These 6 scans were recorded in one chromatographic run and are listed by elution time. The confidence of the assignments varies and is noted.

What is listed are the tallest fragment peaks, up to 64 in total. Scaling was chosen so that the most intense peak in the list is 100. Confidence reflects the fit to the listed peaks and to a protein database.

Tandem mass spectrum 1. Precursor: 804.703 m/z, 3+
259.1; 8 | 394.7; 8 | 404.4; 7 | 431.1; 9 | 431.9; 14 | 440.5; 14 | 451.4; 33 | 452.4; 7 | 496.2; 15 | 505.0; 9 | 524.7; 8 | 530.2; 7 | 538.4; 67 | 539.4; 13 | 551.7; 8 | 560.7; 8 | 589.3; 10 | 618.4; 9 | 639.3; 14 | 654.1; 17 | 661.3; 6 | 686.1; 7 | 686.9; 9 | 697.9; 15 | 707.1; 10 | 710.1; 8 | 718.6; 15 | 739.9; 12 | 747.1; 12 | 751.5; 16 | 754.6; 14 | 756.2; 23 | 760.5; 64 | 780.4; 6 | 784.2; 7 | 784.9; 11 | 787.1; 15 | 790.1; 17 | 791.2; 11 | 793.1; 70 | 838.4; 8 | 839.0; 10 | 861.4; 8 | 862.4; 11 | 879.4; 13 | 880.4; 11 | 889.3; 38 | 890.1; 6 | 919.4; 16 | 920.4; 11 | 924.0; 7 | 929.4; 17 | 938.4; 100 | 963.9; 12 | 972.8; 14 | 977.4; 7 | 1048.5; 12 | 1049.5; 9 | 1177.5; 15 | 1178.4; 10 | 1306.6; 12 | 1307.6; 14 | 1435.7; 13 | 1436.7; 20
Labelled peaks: 404.4 [b1]; 451.4 [y1]; 452.4 [y1 isotope]; 505.0 [y7-H3PO4²⁺]; 524.7 [b6²⁺]; 538.4 [y2]; 539.4 [y2 isotope]; 589.3 [b7²⁺]; 618.4 [y8²⁺]; 639.3 [y3]; 654.1 [b8²⁺]; 661.3 [b3]; 718.6 [b9²⁺]; 747.1 [b10²⁺ or y10²⁺]; 838.4 [b12-H3PO4²⁺]; 879.4 [y6-H3PO4]; 889.3 [b13-H3PO4²⁺]; 919.4 [b5]; 977.4 [y6]; 1048.5 [b6]; 1049.5 [b6 isotope]; 1177.5 [b7]; 1178.4 [b7 isotope]; 1306.6 [b8]; 1435.7 [b9]
Match: [TMTpro]-VQEEEEEEEGS[Phospho]NTSK[TMTpro] 95%

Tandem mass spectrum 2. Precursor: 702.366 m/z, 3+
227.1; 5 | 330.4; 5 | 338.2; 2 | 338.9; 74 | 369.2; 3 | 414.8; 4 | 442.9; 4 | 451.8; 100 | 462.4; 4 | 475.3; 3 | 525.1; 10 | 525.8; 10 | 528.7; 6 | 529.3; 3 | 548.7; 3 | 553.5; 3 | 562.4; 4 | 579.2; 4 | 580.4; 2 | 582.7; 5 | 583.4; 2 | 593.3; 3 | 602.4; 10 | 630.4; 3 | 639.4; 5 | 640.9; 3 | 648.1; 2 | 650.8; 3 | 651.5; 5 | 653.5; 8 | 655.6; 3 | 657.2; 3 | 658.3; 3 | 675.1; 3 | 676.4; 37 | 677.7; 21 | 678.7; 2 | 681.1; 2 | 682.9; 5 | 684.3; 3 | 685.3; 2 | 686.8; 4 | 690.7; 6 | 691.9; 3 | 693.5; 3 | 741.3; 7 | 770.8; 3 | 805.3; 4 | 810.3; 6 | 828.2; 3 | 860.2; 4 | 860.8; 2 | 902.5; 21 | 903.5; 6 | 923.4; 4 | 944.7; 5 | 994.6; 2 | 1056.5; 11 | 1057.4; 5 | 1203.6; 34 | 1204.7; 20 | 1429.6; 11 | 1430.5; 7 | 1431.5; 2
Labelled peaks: 338.9 [y3²⁺]; 451.8 [y5²⁺]; 475.3 [b2-H3PO4]; 525.8 [y6²⁺]; 528.7 [b7²⁺]; 562.4 [y2-NH3]; 582.7 [y7²⁺]; 593.3 [b8-H2O²⁺]; 602.4 [b8²⁺]; 639.4 [y8²⁺]; 650.8 [b9²⁺]; 676.4 [y3]; 682.9 [y9²⁺]; 741.3 [b4]; 805.3 [y4]; 810.3 [b5-H2O]; 902.5 [y5]; 903.5 [y5 isotope]; 923.4 [b6-H2O]; 1056.5 [b7]; 1057.4 [b7 isotope]; 1203.6 [b8]; 1204.7 [b8 isotope]; 1429.6 [b10]; 1430.5 [b10 isotope]
Match: [TMTpro]-TS[Phospho]PASLDFPEPQK[TMTpro] 95%

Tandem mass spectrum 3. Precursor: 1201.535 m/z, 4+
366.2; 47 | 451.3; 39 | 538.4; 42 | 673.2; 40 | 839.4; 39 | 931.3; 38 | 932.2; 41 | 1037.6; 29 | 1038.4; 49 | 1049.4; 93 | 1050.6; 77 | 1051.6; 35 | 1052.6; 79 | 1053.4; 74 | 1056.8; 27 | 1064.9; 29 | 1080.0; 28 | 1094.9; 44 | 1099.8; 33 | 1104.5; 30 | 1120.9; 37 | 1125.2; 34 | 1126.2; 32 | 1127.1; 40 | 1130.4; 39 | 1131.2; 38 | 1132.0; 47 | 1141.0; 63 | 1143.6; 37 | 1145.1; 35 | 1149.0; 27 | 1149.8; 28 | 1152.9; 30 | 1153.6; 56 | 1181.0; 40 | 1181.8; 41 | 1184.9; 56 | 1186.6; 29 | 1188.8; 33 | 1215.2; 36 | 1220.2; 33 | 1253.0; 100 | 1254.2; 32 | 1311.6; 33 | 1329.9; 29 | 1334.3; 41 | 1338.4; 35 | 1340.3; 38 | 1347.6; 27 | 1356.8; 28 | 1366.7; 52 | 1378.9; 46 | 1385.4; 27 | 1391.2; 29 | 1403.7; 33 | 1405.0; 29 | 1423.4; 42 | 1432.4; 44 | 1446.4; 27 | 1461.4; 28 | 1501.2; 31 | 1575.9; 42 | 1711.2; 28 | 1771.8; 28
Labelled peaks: 451.3 [y1]; 538.4 [y2]; 839.4 [y5]; 1037.6 [b17²⁺]; 1049.4 [b7]; 1050.6 [b7 isotope]; 1064.9 [y15²⁺]; 1130.4 [b19²⁺]; 1329.9 [b23-NH3²⁺]; 1338.4 [b23²⁺]; 1356.8 [y21-H2O²⁺ or y21-NH3²⁺]; 1461.4 [y37-H2O³⁺]
Match: [TMTpro]-VESSENVPSPTHPPVVINAADDDEDDDDQFS[Phospho]EEGDESK[TMTpro] 70%; [TMTpro]-VESSENVPS[Phospho]PTHPPVVINAADDDEDDDDQFSEEGDESK[TMTpro] 15%

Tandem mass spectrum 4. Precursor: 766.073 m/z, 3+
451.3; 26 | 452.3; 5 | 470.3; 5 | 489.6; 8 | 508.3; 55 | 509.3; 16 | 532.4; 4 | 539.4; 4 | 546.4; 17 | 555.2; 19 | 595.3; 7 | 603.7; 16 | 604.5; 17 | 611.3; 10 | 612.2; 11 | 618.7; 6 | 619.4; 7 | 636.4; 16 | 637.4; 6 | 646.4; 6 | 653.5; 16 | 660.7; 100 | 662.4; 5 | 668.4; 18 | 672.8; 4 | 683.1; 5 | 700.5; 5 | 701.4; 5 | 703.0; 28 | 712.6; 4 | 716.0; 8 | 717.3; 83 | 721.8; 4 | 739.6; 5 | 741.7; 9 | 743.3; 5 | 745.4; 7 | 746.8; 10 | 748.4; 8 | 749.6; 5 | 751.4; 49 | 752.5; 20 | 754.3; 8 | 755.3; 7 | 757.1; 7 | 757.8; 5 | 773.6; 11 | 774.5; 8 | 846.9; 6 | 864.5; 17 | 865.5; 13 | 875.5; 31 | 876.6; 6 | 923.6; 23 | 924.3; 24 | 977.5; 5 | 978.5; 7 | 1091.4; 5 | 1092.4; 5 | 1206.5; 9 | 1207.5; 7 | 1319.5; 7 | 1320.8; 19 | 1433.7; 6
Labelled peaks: 451.3 [y1]; 452.3 [y1 isotope]; 489.6 [y6²⁺ or b6²⁺]; 508.3 [y2]; 509.3 [y2 isotope]; 539.4 [b2]; 555.2 [b8-H3PO4²⁺]; 603.7 [b8²⁺ or y8²⁺]; 611.3 [b9-H3PO4²⁺]; 619.4 [y3-NH3]; 636.4 [y3]; 637.4 [y3 isotope]; 660.7 [b9²⁺]; 668.4 [b10-H3PO4²⁺]; 717.3 [b10²⁺]; 751.4 [y4]; 752.5 [y4 isotope]; 773.6 [b11²⁺]; 864.5 [y5]; 923.6 [b14²⁺]; 977.5 [y6]; 978.5 [b6]; 1091.4 [b7]; 1206.5 [b8]; 1207.5 [b8 isotope]
Match: [TMTpro]-AYSGS[Phospho]QIDILIDQGK[TMTpro] 55%; [TMTpro]-AYS[Phospho]GSQIDILIDQGK[TMTpro] 45%

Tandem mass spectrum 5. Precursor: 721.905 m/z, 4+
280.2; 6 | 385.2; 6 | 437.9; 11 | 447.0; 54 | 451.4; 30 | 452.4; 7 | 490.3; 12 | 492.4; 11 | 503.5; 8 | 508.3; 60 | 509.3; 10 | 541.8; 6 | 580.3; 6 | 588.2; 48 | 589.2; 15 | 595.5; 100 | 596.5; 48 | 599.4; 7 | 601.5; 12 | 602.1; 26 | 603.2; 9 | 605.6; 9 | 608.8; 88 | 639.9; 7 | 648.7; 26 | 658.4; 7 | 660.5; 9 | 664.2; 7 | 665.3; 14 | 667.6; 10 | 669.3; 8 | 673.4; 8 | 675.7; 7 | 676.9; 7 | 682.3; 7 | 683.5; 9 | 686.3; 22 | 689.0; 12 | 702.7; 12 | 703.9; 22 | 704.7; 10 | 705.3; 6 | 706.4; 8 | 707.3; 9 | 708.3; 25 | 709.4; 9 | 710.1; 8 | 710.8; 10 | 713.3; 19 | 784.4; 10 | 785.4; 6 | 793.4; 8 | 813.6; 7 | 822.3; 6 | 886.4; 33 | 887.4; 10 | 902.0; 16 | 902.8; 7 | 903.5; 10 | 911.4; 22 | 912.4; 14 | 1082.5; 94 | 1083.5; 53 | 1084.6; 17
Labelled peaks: 447.0 [y6²⁺]; 451.4 [y1]; 452.4 [y1 isotope]; 490.3 [y2-H2O]; 503.5 [y7²⁺]; 508.3 [y2]; 509.3 [y2 isotope]; 595.5 [y3]; 596.5 [y3 isotope]; 673.4 [b10-H3PO4²⁺]; 708.3 [y4]; 709.4 [y4 isotope]; 886.4 [b5]; 887.4 [b5 isotope]; 902.0 [y14²⁺]; 1082.5 [b7]; 1083.5 [b7 isotope]
Match: [TMTpro]-EEPPEPVPS[Phospho]PIIPILPSISGK[TMTpro] 85%; [TMTpro]-EEPPEPVPSPIIPILPS[Phospho]ISGK[TMTpro] 10%

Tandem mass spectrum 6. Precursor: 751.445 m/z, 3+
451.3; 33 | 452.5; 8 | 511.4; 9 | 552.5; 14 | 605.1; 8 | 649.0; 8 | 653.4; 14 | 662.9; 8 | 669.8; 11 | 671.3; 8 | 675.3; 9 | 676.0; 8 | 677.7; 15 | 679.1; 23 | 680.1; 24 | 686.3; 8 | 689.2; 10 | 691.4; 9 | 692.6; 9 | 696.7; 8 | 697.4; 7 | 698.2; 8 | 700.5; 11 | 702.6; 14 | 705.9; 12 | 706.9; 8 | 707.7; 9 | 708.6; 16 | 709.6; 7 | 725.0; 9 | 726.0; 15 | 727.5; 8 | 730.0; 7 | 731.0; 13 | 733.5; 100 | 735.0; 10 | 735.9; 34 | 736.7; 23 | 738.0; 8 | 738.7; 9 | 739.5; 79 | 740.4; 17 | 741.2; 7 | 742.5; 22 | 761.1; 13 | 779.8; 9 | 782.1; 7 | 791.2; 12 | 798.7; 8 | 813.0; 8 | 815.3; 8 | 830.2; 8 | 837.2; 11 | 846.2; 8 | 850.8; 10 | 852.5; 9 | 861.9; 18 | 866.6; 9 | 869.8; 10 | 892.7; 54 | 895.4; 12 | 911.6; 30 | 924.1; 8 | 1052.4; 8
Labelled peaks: 451.3 [y1]; 452.5 [y1 isotope]; 552.5 [y2]; 653.4 [y3]; 700.5 [a3]; 735.9 [b10²⁺]; 892.7 [b13-H2O²⁺]; 895.4 [y5]
Match: [TMTpro]-FIYVAIAQFIETTK[TMTpro] 80%

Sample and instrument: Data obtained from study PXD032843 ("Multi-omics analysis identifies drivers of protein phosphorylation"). organism=Mus musculus. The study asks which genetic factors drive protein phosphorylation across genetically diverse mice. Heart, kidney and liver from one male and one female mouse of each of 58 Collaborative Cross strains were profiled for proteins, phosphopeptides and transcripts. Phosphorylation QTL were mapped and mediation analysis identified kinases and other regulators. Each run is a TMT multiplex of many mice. The sample: strain: Collaborative Cross strains (mixed in multiplex); material: kidney; treatment: fasted 6 hours; extract: Fe-NTA phosphopeptide enrichment; multiplexed samples: male and female mice of 58 Collaborative Cross strains plus pooled reference. Digestion was done with Lys-C. Fragmentation was done with CID. Fragment masses are of low resolution, good to about 0.5 m/z.